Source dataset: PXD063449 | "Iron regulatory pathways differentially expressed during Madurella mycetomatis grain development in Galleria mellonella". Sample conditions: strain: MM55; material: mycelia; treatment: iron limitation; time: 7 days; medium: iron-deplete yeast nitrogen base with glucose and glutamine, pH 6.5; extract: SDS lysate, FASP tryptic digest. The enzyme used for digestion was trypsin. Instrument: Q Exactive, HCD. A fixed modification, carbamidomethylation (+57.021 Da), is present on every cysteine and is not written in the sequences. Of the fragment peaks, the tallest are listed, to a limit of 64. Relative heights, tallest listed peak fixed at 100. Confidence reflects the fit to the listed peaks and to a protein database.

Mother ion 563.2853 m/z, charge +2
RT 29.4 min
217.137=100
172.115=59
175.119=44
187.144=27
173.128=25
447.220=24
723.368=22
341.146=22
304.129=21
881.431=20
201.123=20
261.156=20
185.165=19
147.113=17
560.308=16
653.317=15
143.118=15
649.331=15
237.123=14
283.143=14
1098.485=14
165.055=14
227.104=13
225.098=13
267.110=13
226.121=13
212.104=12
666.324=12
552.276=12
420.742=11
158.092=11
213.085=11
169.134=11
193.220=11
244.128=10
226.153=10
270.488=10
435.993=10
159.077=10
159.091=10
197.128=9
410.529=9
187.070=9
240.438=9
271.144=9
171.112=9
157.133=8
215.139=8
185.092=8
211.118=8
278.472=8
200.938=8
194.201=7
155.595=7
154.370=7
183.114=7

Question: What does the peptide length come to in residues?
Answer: 10 residues.

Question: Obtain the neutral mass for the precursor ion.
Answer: With 1.00728 as the proton mass, (m/z − 1.00728) × 2 = 1124.556 Da.

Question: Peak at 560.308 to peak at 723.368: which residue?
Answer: They sit 163.060 apart, and that matches tyrosine (Y) (residue mass 163.063).

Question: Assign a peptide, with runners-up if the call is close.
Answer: MIASYIGENK, probability 99%

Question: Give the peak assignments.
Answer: y1 (147.11); a2 (217.14); y2-NH3 (244.13); y2 (261.16); y4 (447.22); y5 (560.31); y6 (723.37); y8 (881.43)

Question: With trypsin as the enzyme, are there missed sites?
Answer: No missed cleavages.

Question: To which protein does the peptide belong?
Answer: Succinyl-CoA:3-ketoacid-coenzyme A transferase (MMYC01_201339, A0A175WF01), residues 111 to 120.

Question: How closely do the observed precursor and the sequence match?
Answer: The computed m/z is 563.2841; the error is therefore +2.2 ppm.